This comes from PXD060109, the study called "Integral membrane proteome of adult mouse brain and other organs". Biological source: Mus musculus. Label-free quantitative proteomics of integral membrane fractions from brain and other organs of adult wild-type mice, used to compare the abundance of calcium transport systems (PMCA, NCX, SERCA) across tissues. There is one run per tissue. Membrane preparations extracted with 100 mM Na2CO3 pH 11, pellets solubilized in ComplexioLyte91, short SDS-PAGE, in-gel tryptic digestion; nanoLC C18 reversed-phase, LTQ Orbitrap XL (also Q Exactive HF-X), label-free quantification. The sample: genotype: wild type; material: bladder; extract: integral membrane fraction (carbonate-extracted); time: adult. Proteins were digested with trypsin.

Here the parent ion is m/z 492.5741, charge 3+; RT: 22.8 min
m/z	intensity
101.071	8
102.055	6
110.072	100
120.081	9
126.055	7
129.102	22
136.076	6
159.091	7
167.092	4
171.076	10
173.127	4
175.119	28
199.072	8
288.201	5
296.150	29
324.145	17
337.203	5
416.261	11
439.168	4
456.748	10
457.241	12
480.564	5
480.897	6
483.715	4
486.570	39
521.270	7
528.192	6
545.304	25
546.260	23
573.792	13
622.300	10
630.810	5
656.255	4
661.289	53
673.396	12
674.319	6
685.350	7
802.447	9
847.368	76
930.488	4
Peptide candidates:
1. QSNSEQEKEQLR, 99%
Formula: C58H98N20O25 | Matched intensity: 36% | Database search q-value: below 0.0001 | Measured neutral mass: 1474.700 Da | Stretches of unproven order: S4-E5
Annotation:
101.07 a(1)
102.06 immonium E
175.12 y(1)
199.07 b(2)-NH3
288.20 y(2)
337.20 y(5)++
416.26 y(3)
456.75 y(7)-H2O++
457.24 y(7)-NH3++
486.57 precursor-H2O+++
521.27 y(8)-H2O++
545.30 y(4)
573.79 y(9)++
622.30 y(10)-NH3++
630.81 y(10)++
656.26 b(6)-H2O
673.40 y(5)
674.32 y(11)++
802.45 y(6)
930.49 y(7)